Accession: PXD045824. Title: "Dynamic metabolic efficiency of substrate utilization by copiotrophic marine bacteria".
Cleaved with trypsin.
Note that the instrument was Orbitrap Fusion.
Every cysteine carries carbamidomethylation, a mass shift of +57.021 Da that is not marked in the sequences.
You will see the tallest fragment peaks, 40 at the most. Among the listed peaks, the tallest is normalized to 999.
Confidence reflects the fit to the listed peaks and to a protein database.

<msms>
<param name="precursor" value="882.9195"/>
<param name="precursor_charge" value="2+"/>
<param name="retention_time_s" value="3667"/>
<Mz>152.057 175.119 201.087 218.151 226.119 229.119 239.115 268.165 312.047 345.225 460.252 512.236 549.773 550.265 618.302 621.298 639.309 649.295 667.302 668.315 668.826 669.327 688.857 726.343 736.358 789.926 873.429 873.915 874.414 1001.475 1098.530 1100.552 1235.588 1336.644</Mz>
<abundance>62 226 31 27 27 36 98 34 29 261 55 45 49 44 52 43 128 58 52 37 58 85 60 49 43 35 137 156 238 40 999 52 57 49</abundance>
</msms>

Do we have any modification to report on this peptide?
Modifications to report: none.

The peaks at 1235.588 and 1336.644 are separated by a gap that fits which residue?
The gap comes to 101.056. The residue that fits is threonine (T), residue mass 101.048.

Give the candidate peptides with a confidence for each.
EAIDTHPQHFEDAVR
Reliability: near certain, 99%

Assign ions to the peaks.
175.119 [y1] | 201.087 [b2] | 226.119 [int PQ] | 229.119 [int ID] | 239.115 [int TH] | 345.225 [y3] | 460.252 [y4] | 512.236 [b5-18] | 549.773 [y9^2] | 618.302 [y10^2] | 639.309 [a6] | 649.295 [b6-18] | 667.302 [b6] | 668.826 [y11^2] | 669.327 [y11^2 isotope] | 726.343 [y12^2] | 736.358 [y6] | 873.429 [y7] | 873.915 [precursor-18^2] | 874.414 [precursor-17^2] | 1001.475 [y8] | 1098.530 [y9] | 1235.588 [y10] | 1336.644 [y11]

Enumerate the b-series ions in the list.
b2 and b6.

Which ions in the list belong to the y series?
y1, y3, y4, y6, y7, y8, y9, y10, y11 and y12.

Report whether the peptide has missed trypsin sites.
Missed sites: 0.

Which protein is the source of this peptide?
Lipoprotein, putative (SPO3094, Q5LNV9, Ruegeria pomeroyi), residues 260 to 274.